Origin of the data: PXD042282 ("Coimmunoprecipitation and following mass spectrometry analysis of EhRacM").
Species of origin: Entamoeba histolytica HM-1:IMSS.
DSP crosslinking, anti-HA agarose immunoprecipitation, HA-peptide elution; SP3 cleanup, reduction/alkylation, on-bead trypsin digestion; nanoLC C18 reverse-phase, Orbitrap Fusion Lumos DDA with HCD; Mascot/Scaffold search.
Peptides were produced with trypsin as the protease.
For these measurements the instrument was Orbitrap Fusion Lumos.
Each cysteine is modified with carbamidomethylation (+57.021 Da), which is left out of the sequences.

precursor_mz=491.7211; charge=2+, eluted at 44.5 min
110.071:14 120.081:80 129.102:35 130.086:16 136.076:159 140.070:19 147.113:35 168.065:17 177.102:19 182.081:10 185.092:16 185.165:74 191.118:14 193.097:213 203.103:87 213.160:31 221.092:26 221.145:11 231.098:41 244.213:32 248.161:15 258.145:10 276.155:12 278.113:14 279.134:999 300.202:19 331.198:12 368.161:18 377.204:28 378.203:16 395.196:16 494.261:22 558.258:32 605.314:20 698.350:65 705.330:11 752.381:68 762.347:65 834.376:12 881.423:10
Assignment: GYGFYM(+15.99)TK
Estimated confidence: firm, 99%
Alternative assignments: none found
Elemental formula: C46H63N9O13S
Calculated monoisotopic mass: 981.4266 Da
Bond coverage: 6 of 7
Source protein: TLDc domain-containing protein (EHI_060440, B1N3Z9)
Protein positions: 161-168
Fragment matches:
- imm F, 120.081
- y1-H2O, 129.102
- y1-NH3, 130.086
- imm Y, 136.076
- y1, 147.113
- a2, 193.097
- b2, 221.092
- y2, 248.161
- b3, 278.113
- y3-CH4SO, 331.198
- YGF internal, 368.161
- y3, 395.196
- y4-CH4SO, 494.261
- y4, 558.258
- y6-CH4SO, 698.350
- y5, 705.330
- y6, 762.347
Probable second peptide in the scan: TEFDITEK [z=2] - b2 231.098, y2 276.155, y3 377.204, y5 605.314, y6 752.381, y7 881.423